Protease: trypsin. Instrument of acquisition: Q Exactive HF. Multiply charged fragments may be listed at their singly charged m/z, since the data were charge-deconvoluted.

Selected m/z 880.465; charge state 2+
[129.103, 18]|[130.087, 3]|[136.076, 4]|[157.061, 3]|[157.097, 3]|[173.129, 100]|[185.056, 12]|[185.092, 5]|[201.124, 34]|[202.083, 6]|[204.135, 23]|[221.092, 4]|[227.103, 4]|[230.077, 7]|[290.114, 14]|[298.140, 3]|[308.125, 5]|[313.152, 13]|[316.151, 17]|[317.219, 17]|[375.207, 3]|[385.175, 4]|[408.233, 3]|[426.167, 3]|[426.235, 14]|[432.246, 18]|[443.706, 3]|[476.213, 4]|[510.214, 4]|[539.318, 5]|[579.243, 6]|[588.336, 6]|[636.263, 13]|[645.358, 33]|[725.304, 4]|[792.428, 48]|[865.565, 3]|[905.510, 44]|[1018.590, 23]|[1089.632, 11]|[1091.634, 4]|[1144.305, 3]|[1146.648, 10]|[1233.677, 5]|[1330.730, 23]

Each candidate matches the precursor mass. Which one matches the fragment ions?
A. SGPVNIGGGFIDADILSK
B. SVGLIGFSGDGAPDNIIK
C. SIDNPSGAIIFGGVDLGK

The answer is C, SIDNPSGAIIFGGVDLGK.

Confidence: firm, 99%
Labelled peaks: y2 204.135; y3 317.219; y4 432.246; y6 588.336; y7 645.358; y8 792.428; y9 905.510; y10 1018.590; y11 1089.632; y12 1146.648; y13 1233.677; y14 1330.730; b2 201.124; b3 316.151; y1-H2O 129.103; y1-NH3 130.087; b3-H2O 298.140; a2 173.129; internal GV 157.097; internal PS 185.092; internal DN-CO 202.083; internal DN 230.077; internal PSGA 313.152; internal PSGAI 426.235; internal PSGAII 539.318